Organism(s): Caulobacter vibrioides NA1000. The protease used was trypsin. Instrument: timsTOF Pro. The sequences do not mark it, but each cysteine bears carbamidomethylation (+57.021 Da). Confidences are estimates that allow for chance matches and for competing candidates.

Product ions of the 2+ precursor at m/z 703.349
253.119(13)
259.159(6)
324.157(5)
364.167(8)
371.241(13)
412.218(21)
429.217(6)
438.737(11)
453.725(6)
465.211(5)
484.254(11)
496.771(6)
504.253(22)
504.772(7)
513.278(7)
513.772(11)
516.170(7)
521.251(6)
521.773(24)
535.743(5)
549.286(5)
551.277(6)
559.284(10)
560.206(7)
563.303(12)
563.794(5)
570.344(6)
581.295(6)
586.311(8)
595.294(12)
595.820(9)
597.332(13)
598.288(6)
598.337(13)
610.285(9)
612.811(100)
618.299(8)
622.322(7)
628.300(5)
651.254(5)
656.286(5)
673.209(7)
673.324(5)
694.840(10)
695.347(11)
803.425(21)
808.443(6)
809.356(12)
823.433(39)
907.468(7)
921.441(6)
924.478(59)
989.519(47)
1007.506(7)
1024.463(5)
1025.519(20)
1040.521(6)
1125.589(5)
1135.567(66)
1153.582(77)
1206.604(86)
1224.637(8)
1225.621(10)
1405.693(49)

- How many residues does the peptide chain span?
  Peptide length = 12 residues.

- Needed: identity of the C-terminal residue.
  The residue is tyrosine (Y).

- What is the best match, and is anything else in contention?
  LTRPEPETTQAY, 0.99

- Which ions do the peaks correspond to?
  253.119 y2, 809.356 y7, 371.241 b3, 597.332 b5, 823.433 b7, 412.218 b7^2, 924.478 b8, 1025.519 b9, 1153.582 b10, 1224.637 b11, 612.811 b11^2, 907.468 b8-NH3, 1007.506 b9-H2O, 504.253 b9-H2O^2, 1135.567 b10-H2O, 1206.604 b11-H2O, 1125.589 a10, 694.840 precursor-NH3^2, 1405.693 precursor, 324.157 PEP internal, 484.254 TRPE internal, 695.347 precursor-NH3^2 iso1